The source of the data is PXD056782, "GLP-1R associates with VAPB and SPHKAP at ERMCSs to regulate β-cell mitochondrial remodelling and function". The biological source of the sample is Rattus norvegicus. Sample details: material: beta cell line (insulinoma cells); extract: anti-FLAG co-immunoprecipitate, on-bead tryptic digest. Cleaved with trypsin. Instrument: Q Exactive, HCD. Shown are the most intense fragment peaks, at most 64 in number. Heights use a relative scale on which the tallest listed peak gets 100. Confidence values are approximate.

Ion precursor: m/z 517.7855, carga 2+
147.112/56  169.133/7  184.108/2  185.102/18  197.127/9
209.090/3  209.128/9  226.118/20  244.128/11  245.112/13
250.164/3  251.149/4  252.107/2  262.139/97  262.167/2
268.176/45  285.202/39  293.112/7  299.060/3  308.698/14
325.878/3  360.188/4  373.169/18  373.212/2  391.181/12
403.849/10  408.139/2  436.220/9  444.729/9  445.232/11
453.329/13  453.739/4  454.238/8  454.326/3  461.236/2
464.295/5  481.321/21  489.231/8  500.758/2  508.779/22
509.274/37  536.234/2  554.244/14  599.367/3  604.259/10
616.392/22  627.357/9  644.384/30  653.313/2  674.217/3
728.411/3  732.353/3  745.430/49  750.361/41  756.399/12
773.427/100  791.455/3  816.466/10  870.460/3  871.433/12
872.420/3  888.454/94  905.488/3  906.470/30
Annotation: 147.112 [y1]; 262.139 [y2]; 391.181 [y3]; 554.244 [y4]; 653.313 [y5]; 750.361 [y6]; 906.470 [y7]; 453.739 [y7(2+)]; 285.202 [b2]; 481.321 [b4]; 644.384 [b5]; 773.427 [b6]; 888.454 [b7]; 444.729 [b7(2+)]; 244.128 [y2-18]; 245.112 [y2-17]; 373.169 [y3-18]; 536.234 [y4-18]; 732.353 [y6-18]; 268.176 [b2-17]; 464.295 [b4-17]; 627.357 [b5-17]; 756.399 [b6-17]; 871.433 [b7-17]; 436.220 [b7-17(2+)]; 453.329 [a4]; 616.392 [a5]; 745.430 [a6]; 508.779 [prec-18(2+)]; 509.274 [prec-17(2+)]; 169.133 [internal PV-28]; 197.127 [internal PV]; 293.112 [internal YE]; 360.188 [internal PVY]; 408.139 [internal YED]; 489.231 [internal PVYE]; 604.259 [internal PVYED]
Hits:
1) KRPVYEDK - high, 99%
Modifications: none; Chemical formula: C46H75N13O14; Mass error: +0.8 ppm; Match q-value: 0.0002; Order not shown by the fragments: none